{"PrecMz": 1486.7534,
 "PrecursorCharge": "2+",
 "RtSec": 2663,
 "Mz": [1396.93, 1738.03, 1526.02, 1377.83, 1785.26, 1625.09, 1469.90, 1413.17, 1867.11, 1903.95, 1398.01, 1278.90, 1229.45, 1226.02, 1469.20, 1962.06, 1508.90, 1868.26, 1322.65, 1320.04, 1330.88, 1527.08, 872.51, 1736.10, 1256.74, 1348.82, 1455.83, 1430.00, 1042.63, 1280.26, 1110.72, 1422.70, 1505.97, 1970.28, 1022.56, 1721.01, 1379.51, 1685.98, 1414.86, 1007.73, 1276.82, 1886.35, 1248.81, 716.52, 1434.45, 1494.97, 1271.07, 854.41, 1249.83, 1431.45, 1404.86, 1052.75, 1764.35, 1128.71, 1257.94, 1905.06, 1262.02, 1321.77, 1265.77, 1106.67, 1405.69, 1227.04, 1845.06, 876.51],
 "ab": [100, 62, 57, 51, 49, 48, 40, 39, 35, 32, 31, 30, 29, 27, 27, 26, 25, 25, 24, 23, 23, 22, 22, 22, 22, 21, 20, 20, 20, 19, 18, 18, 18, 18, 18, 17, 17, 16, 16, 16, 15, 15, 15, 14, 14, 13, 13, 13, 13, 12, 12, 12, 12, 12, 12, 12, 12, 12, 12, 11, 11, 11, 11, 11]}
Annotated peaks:
716.52	y6
1226.02	y11
1396.93	y13
1526.02	y14
1625.09	y15
1738.03	y16
1867.11	y17
1007.73	y18^2+
1229.45	y22^2+
872.51	b8
1106.67	b10
1348.82	b12
1903.95	b17
1052.75	y10-NH3
1321.77	y12-H2O
1508.90	y14-NH3
1721.01	y16-NH3
1377.83	y25-H2O^2+
854.41	b8-H2O
1330.88	b12-H2O
1227.04	y11 isotope
1398.01	y13 isotope
1527.08	y14 isotope
1868.26	y17 isotope
1905.06	b17 isotope
Peptide: SLEEGQEVSFEIVEGNRGPQASNVVK[+57.0215]L
Chance of being right: 70%
Precursor neutral mass: 2971.492 Da

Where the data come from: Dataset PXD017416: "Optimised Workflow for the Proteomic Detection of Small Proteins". The analysed material came from Bacillus subtilis subsp. subtilis str. 168. Conditions of this sample: strain: 168 trp+; material: cells (intracellular proteins); extract: Lys-C digest; method: LTQ Orbitrap Elite, CID. Fragmentation type: CID. Fragment tolerance: 0.5 m/z.